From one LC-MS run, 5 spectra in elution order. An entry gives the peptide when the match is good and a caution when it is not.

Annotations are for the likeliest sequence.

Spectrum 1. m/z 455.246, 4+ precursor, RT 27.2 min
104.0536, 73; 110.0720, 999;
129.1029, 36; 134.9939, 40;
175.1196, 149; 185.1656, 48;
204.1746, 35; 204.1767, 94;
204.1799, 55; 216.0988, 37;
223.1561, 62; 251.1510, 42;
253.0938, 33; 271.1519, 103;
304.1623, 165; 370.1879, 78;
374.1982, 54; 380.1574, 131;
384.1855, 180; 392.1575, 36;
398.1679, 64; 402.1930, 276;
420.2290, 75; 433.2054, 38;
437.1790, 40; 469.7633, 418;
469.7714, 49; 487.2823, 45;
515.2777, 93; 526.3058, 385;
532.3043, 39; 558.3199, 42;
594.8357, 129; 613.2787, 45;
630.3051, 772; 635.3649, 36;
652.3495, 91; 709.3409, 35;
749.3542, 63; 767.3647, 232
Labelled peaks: 104.0536 (Imm-M) | 110.0720 (Imm-H) | 175.1196 (y1) | 223.1561 (int(HI-CO)) | 251.1510 (int(HI)) | 253.0938 (int(DH)) | 271.1519 (b2) | 304.1623 (y2) | 374.1982 (a3) | 384.1855 (b6(2+)) | 402.1930 (b3) | 420.2290 (y6(2+)) | 433.2054 (y3) | 469.7633 (y7(2+)) | 487.2823 (a4) | 515.2777 (b4) | 526.3058 (y8(2+)) | 594.8357 (y9(2+)) | 613.2787 (b5-NH3) | 630.3051 (b5) | 652.3495 (y10(2+)) | 709.3409 (y5-NH3) | 749.3542 (b6-H2O) | 767.3647 (b6)
Best match: RNMIDHIVLHREER
Est. probability: 99%

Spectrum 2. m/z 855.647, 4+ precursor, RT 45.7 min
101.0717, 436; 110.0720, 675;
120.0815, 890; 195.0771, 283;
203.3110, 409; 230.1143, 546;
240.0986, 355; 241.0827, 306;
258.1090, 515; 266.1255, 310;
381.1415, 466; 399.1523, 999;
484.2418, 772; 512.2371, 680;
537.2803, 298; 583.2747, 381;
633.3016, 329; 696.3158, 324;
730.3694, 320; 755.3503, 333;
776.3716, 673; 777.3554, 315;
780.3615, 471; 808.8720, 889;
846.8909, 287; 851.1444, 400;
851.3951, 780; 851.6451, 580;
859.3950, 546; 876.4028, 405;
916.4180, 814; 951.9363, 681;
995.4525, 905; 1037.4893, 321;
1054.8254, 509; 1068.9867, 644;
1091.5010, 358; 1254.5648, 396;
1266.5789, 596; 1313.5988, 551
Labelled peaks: 101.0717 (a1) | 110.0720 (Imm-H) | 120.0815 (Imm-F) | 230.1143 (a2) | 240.0986 (b2-H2O) | 241.0827 (b2-NH3) | 258.1090 (b2) | 266.1255 (int(AGH)) | 399.1523 (b4-NH3) | 512.2371 (b5-NH3) | 583.2747 (b6-NH3) | 633.3016 (b12-H2O(2+)) | 696.3158 (y11(2+)) | 730.3694 (y6) | 776.3716 (b8-H2O) | 777.3554 (b8-NH3) | 780.3615 (y13(2+)) | 808.8720 (y14(2+)) | 851.1444 (precursor-H2O(4+)) | 851.3951 (precursor-NH3(4+)) | 851.6451 (precursor-NH3(4+) M+1) | 916.4180 (y16(2+)) | 951.9363 (y17(2+)) | 995.4525 (y18(2+)) | 1054.8254 (y29(3+)) | 1068.9867 (y19(2+)) | 1091.5010 (y9) | 1254.5648 (y10) | 1266.5789 (b12-NH3) | 1313.5988 (y23(2+))
Best match: QETGIAGHPTYQFSANTGPAHYMTEGHLTM(ox)R
Est. probability: 90%

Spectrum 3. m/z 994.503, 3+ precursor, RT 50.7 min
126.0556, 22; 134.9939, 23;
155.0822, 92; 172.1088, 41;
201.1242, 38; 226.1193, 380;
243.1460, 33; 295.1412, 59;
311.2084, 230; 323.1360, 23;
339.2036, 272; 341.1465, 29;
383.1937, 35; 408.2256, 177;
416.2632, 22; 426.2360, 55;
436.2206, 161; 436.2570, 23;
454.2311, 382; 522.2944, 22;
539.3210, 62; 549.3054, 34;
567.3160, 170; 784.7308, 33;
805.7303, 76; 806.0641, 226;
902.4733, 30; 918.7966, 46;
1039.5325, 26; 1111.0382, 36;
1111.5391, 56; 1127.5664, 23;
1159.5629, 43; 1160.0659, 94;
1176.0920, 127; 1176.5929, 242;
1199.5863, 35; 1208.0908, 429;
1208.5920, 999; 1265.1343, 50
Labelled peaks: 201.1242 (a2) | 226.1193 (int(PGA)) | 339.2036 (int(LPGA)) | 383.1937 (b4) | 416.2632 (y3) | 426.2360 (a5) | 436.2206 (b5-H2O) | 436.2570 (int(PGAIP)) | 454.2311 (b5) | 539.3210 (a6) | 549.3054 (b6-H2O) | 567.3160 (b6) | 902.4733 (y8) | 1039.5325 (y9) | 1111.0382 (y20(2+)) | 1111.5391 (y20(2+) M+1) | 1127.5664 (y21-CH4SO(2+)) | 1159.5629 (y21(2+)) | 1160.0659 (y21(2+) M+1) | 1176.0920 (y22-CH4SO(2+)) | 1176.5929 (y22-CH4SO(2+) M+1) | 1199.5863 (y22-NH3(2+)) | 1208.0908 (y22(2+)) | 1208.5920 (y22(2+) M+1)
Best match: DLPGAIPPPMSAAHQLQAM(ox)HAQSAELQR
Est. probability: 65%
Alternatives: DLPGAIPPPM(ox)SAAHQLQAMHAQSAELQR, probability 25%
Same sequence; the site is what is uncertain.

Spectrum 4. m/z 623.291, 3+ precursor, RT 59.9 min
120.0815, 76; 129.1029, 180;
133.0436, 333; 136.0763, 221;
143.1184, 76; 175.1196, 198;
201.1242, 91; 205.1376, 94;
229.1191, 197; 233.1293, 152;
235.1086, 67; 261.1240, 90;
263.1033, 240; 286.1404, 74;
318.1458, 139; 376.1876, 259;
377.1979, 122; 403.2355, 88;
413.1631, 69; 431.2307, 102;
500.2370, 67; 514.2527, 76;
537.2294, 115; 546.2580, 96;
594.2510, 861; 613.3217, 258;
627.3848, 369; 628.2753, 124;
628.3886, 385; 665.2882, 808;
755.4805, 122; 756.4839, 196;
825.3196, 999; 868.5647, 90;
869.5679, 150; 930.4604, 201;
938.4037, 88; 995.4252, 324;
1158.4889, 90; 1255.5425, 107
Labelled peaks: 133.0436 (Imm-C(cam)) | 136.0763 (Imm-Y) | 175.1196 (y1) | 201.1242 (a2) | 229.1191 (b2) | 233.1293 (int(PY-CO)) | 261.1240 (int(PY)) | 286.1404 (int(N(deam)GL)) | 318.1458 (int(PYG)) | 377.1979 (y3) | 413.1631 (y7(2+)) | 431.2307 (int(GLPY)) | 500.2370 (b5) | 537.2294 (y4) | 594.2510 (y5) | 613.3217 (b6) | 628.2753 (y11(2+)) | 665.2882 (y6) | 825.3196 (y7) | 930.4604 (b9) | 938.4037 (y8) | 995.4252 (y9) | 1158.4889 (y10) | 1255.5425 (y11)
Best match: LDVN(deam)GLPYGLC(cam)AGC(cam)MAR
Est. probability: 99%

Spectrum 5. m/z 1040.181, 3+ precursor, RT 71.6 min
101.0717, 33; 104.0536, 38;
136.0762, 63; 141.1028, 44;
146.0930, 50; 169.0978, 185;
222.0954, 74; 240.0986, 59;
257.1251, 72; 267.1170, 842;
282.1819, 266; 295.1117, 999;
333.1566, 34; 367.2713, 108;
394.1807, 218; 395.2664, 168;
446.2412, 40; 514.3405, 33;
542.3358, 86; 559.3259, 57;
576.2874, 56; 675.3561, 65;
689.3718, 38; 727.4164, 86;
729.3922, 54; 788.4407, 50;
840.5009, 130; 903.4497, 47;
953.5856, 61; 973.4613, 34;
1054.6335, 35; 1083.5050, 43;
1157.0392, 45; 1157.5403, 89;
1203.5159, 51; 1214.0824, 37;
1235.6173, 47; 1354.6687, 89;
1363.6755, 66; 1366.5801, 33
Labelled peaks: 104.0536 (Imm-M) | 136.0762 (Imm-Y) | 141.1028 (int(PA-CO)) | 169.0978 (int(PA)) | 267.1170 (a2) | 282.1819 (int(PAL)) | 295.1117 (b2) | 394.1807 (b3) | 395.2664 (int(PALI)) | 542.3358 (int(PALIF)) | 675.3561 (b6) | 788.4407 (b7) | 1083.5050 (y20-H2O(2+)) | 1157.0392 (y21-H2O(2+)) | 1157.5403 (y21-NH3(2+)) | 1214.0824 (y22-NH3(2+)) | 1354.6687 (y25-NH3(2+))
Best match: MYVPALIFGQ(deam)LLTSSNYDDDEKKVTGGR
Est. probability: 20%
Alternatives: MYVPALIFGQLLTSSN(deam)YDDDEKKVTGGR, probability 20%; MYVPALIFGQLLTSSNYDDDEKKVTGGR picked at isotope +1, probability 15%; something unlisted, probability 45%

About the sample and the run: The origin of the sample is Homo sapiens. Sample details: strain: U2OS; material: cells; method: Q Exactive HF; fraction: F2. Cleaved with trypsin. Note that fragmentation was by HCD.